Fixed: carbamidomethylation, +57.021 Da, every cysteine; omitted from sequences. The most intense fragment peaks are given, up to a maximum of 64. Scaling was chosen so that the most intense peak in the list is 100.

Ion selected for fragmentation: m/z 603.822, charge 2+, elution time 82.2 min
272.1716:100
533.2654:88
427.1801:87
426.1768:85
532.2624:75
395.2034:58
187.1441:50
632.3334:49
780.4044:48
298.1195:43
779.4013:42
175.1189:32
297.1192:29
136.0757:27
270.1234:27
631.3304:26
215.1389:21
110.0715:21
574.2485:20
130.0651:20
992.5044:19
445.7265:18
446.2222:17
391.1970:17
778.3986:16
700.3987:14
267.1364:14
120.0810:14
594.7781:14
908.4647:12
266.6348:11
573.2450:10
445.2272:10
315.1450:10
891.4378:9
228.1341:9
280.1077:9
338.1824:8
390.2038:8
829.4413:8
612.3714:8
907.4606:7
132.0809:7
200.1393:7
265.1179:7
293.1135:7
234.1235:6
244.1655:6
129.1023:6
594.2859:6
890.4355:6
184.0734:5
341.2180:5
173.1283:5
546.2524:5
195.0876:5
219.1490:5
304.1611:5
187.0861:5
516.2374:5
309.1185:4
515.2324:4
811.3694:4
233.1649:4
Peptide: TLYESLLDPR
Confidence: almost certain, 99%
Modified residues: none
Formula: C54H87N13O18
From protein: CAATT-binding transcription factor/60S ribosomal subunit biogenesis protein (A0A0F7SGL5)
Organism: Phaffia rhodozyma
Measured neutral mass: 1205.629 Da
Order not fixed by the main ion series: T1-L2, S5-D8
Assignments:
| m/z | ion |
|---|---|
| 136.0757 | imm Y |
| 175.1189 | y1 |
| 187.1441 | a2 |
| 215.1389 | b2 |
| 272.1716 | y2 |
| 700.3987 | y6 |
| 829.4413 | y7 |
| 992.5044 | y8 |

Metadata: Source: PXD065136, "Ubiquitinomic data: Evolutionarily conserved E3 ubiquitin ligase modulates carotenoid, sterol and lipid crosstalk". The sample comes from Phaffia rhodozyma. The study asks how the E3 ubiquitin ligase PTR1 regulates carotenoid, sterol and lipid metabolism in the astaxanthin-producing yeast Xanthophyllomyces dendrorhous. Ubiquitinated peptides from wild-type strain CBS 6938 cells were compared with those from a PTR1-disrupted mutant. Sample conditions: strain: CBS 6938; material: cells; time: 12 h culture; extract: K-ε-GG ubiquitin remnant peptide enrichment. The digestion used trypsin. The fragmentation method was HCD, and the measurements were made on Q Exactive HF-X.